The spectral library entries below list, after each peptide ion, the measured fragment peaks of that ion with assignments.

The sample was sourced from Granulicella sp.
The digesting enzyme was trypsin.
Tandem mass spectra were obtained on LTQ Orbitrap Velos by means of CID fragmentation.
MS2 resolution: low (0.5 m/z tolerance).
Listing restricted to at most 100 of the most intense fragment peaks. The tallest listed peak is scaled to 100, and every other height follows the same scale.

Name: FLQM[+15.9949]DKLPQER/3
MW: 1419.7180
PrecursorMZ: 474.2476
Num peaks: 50
233.1 19 a2
234.2 2
261.2 9 b2
265.2 14 y4++
321.8 2 y5++
373.2 1
381.5 8
382.3 1
385.7 2 y6++
386.4 1
387.6 12 y9+++
389.3 2 b3
390.3 2
414.5 1
425.5 4
432.6 18
433.3 8
438.0 7
438.8 1
443.2 4 y7++
443.9 2
446.9 17 b7++
448.0 2
453.1 4
456.3 3
457.6 1
464.9 2
517.0 18 y8++
529.3 38 y4
530.3 8 y4 M+1
540.2 3
540.8 1
548.9 7
563.5 1
572.1 60
572.8 20
580.9 100 y9++
581.7 11
605.5 1
614.4 1
615.3 2
637.5 25 y10++
638.4 2
642.3 3 y5
643.4 1 y5 M+1
651.3 2 b5
779.4 6 b6
780.5 2 b6 M+1
892.5 7 b7
893.7 2 b7 M+1
Reliability: 0.99

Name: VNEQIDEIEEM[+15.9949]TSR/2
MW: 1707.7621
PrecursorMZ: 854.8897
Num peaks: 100
262.1 3 y2
325.2 3 b3-H2O
353.2 4
363.2 10 y3
372.2 6
446.2 4
451.2 3
455.3 4
471.2 11 b4
485.2 5
510.2 10 y4
519.0 3
522.2 4
537.3 3
550.2 3
557.6 3
566.1 3
567.2 10 b5-NH3
568.5 3
584.3 21 b5
585.5 5
597.2 5
620.0 4
621.4 4
639.3 33 y5
640.3 5 y5 M+1
652.2 3
683.5 5
684.3 5
699.3 14 b6
700.4 3 b6 M+1
707.6 5
710.4 6
713.3 3
721.5 4
730.3 3
739.6 14 y12-H2O++
748.3 11 y12++
750.3 5 y6-H2O
753.2 3
768.3 86 y6
769.4 12 y6 M+1
773.7 3
786.2 4
796.4 5
797.4 3
805.7 8
810.6 6
811.3 15 b7-NH3
812.4 4 b7-NH3 M+1
813.9 4
817.4 3
821.3 3
823.1 10
824.0 4
825.5 5
826.1 4
828.5 29 b7
829.4 4 b7 M+1
832.1 5
833.0 3
837.1 18
838.2 5
845.9 6 precursor-H2O++
863.3 3 y7-H2O
881.3 38 y7
882.4 10 y7 M+1
905.8 4
906.5 3
907.3 3
923.6 3
924.6 13
925.6 5
941.5 19 b8
942.5 6 b8 M+1
1010.4 17 y8
1011.6 7 y8 M+1
1035.4 5
1053.5 3 b9-NH3
1061.5 4
1070.6 11 b9
1071.6 5 b9 M+1
1077.9 3
1107.6 11
1108.6 6
1125.5 100 y9
1126.6 38 y9 M+1
1164.6 3
1199.7 7 b10
1220.6 3 y10-H2O
1238.6 44 y10
1239.6 16 y10 M+1
1346.5 5 b11
1350.5 3
1366.7 12 y11
1367.8 4 y11 M+1
1495.6 3 y12
1496.8 5
1517.7 4
1620.6 6
Reliability: 0.99

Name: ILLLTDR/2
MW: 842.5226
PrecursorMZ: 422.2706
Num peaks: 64
158.2 2
175.3 1
199.2 22 a2
200.3 1
227.1 30 b2
228.2 2
268.3 2
273.3 1
290.2 1
291.9 1
295.3 2
303.3 1
309.2 3 y5++
320.2 1
335.2 2
336.7 3
340.3 13 b3
341.4 1
348.6 1
349.2 2
353.2 3
354.7 2
358.0 1
363.3 1
365.6 5
366.3 1
369.1 1
371.2 1
374.7 1
376.4 1
378.1 3
379.6 2
380.9 1
386.3 1
389.7 1
391.2 18 y3
392.1 2 y3 M+1
394.2 2
395.2 2
396.0 1
399.4 1
401.5 1
404.1 15
405.1 9
408.7 2
410.6 3
413.0 41 precursor-H2O++
413.9 10
450.2 1
453.4 7 b4
472.3 6
473.5 2
476.0 2
504.3 24 y4
505.4 3 y4 M+1
534.4 1
536.5 2
585.2 1
599.6 1
617.4 100 y5
618.5 22 y5 M+1
672.5 4
673.6 1
730.6 4 y6
Reliability: 0.99

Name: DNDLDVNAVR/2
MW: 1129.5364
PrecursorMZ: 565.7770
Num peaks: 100
175.1 10 y1
212.0 11 b2-H2O
274.2 7 y2
287.1 11
329.0 7
340.2 7
345.1 35 b3
352.3 10
378.4 9
391.4 8
406.2 8
409.2 8
411.3 7
413.2 10
450.5 7
459.3 41 y4
465.3 10
466.2 13
472.4 17
481.5 19
484.3 7
490.3 10
491.8 16
496.6 8
498.8 17
503.0 9
504.2 10
507.3 13
508.9 7
510.2 32
511.3 8
512.5 12
513.3 8
514.0 8
517.4 7
520.1 21
521.3 16
522.0 32
523.0 9
524.0 14
525.1 12
529.5 30
530.4 33
533.2 40
534.4 21
535.4 10
537.6 9
539.0 15
542.8 14
544.1 8
546.4 11
547.3 27
548.2 45
548.9 27
553.6 8
556.4 100
557.4 46
558.4 49 y5
574.4 7
581.0 7
610.6 10
618.6 11
619.3 51
620.4 23
628.2 9
661.3 9
665.5 9
672.4 23 b6
673.4 39 y6
674.4 15 y6 M+1
678.3 54
682.5 20
695.5 13
710.4 7
711.1 15
717.4 19
718.4 19
719.6 18
720.4 10
722.9 12
738.7 10
747.4 7
770.9 9
772.4 18
786.4 23 y7
823.7 12
824.5 17
825.5 14
829.5 10
847.5 11
848.5 12
868.5 11
884.5 12 y8-NH3
901.5 29 y8
902.5 15 y8 M+1
939.4 12 b9-NH3
940.6 12
956.5 10 b9
957.6 10
997.5 13 y9-H2O
Reliability: 0.99